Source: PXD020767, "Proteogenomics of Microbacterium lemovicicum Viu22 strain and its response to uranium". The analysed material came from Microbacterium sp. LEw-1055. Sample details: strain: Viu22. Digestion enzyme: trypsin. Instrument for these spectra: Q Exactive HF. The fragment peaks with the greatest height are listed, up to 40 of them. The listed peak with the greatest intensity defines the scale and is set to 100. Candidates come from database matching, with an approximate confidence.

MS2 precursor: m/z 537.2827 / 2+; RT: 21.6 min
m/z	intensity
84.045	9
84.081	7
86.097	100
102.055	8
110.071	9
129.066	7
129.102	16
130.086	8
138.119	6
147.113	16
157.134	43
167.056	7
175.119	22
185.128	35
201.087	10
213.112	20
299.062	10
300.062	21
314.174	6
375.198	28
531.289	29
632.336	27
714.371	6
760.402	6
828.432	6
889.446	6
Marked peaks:
E-H2O immonium	84.05
L/I immonium	86.10
E immonium	102.06
a2+	157.13
y1+	175.12
b2+	185.13
AE internal	201.09
b3+	314.17
y3+	375.20
y5+	531.29
y6+	632.34
y7+	760.40
y8+	889.45
Match: LAEQTGVAER
Match confidence: 99%
Could also be: nothing close
Calculated mass: 1072.5513 Da
Precursor error: -0.4 ppm
Explained intensity: 70%
Precursor neutral mass: 1072.551 Da
Stretches of unproven order: L1-A2, G6-V7, A8-E9